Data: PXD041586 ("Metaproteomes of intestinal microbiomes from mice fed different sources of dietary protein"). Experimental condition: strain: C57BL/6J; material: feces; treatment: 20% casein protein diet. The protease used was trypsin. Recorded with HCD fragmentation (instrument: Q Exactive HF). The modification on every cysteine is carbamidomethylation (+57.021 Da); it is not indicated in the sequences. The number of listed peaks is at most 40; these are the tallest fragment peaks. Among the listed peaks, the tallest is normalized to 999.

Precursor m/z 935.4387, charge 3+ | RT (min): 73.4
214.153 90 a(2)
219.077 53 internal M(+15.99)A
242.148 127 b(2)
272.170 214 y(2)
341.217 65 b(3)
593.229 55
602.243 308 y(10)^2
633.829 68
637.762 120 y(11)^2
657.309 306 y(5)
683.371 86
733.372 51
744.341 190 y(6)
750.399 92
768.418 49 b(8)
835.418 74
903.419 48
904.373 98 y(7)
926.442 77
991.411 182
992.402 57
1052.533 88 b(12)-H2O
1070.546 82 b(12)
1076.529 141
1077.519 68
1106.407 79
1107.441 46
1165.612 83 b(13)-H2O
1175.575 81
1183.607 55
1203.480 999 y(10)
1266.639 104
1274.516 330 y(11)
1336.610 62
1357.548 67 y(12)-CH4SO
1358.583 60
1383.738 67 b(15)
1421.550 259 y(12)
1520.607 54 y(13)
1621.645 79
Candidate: QIVSGPSVTGGSITVM(+15.99)APDSCSPCQPR
Confidence: 98%
Modified residues: oxidation on M16
Mass error: +0.1 ppm
Bonds covered: 12 of 26
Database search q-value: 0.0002
Protein: Keratin, type II cuticular Hb5 (Krt85, Q9Z2T6)
Location: 466-492
Observed mass: 2803.294 Da